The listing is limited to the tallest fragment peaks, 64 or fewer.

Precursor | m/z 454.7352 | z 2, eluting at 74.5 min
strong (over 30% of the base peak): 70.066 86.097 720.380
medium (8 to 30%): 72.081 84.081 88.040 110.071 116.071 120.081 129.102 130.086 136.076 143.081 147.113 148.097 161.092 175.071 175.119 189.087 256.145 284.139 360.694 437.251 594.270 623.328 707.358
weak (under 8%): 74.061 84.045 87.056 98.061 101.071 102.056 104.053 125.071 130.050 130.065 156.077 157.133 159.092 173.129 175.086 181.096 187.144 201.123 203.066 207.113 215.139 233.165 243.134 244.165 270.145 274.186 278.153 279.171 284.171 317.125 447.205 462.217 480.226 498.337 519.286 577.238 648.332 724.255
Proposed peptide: STPWYVR 99%
Modified residues: none
Elemental formula: C43H61N11O11
Theoretical neutral mass: 907.4552 Da
Error: +0.7 ppm
Bonds covered: 5 of 6
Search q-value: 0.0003
Measured neutral mass: 907.456 Da
Residues whose order the peaks leave open: S1-T2
Peak assignments:
* 70.066 = immonium P
* 72.081 = immonium V
* 74.061 = immonium T
* 136.076 = immonium Y
* 159.092 = immonium W
* 161.092 = a2
* 175.119 = y1
* 189.087 = b2
* 274.186 = y2
* 360.694 = y5++
* 437.251 = y3
* 447.205 = internal PWY
* 623.328 = y4
* 720.380 = y5

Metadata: The sample is from Arabidopsis thaliana. Digested with trypsin. The experiment used Q Exactive Plus as its mass spectrometer.